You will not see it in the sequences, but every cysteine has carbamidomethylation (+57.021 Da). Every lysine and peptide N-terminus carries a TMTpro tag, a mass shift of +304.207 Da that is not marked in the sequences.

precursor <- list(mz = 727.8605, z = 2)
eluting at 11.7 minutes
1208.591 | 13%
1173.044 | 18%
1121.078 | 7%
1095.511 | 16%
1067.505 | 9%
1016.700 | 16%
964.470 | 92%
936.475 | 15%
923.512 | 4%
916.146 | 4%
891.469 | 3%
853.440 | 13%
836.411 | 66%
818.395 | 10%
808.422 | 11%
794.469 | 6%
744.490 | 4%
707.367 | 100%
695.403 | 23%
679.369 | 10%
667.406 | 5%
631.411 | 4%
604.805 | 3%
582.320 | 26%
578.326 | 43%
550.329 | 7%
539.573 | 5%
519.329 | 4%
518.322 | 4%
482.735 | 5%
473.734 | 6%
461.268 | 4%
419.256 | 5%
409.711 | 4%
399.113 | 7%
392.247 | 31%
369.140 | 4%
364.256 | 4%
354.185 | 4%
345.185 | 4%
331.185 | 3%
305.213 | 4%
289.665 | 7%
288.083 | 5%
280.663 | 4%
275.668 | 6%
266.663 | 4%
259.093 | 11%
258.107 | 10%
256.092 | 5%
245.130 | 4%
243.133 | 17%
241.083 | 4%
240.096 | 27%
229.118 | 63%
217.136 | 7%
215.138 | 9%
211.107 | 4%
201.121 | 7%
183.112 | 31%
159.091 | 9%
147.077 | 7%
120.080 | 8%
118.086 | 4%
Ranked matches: {"SWEEQMIEV": "99%"}
Modified residues: only the fixed ones
Formula: C58[13C]7H100N12[15N]2O21S
Calculated mass: 1453.7084 Da
Precursor mass error: -1.3 ppm
Intensity explained: 65%
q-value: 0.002
From protein: Transcription factor A, mitochondrial (TFAM, Q00059)
Position in protein: 217-225
Specificity: one end was not made by the enzyme
Residues the ladder does not order: none
Marked peaks: [(118.086, "y1+"), (159.091, "immonium W"), (215.138, "internal-IE-CO"), (217.136, "internal-MI-CO"), (229.118, "y2-H2O+"), (240.096, "internal-EQ-H2O"), (241.083, "internal-EE-H2O"), (243.133, "internal-IE"), (245.130, "internal-MI"), (258.107, "internal-EQ"), (259.093, "internal-EE"), (305.213, "tag ion"), (392.247, "b1+"), (550.329, "a2+"), (578.326, "b2+"), (679.369, "a3+"), (707.367, "b3+"), (818.395, "b4-H2O+"), (836.411, "b4+"), (936.475, "a5+"), (964.470, "b5+"), (1095.511, "b6+"), (1208.591, "b7+")]

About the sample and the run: The biological material was derived from Homo sapiens. Protease used: trypsin. Instrument and fragmentation method: Orbitrap Astral, HCD.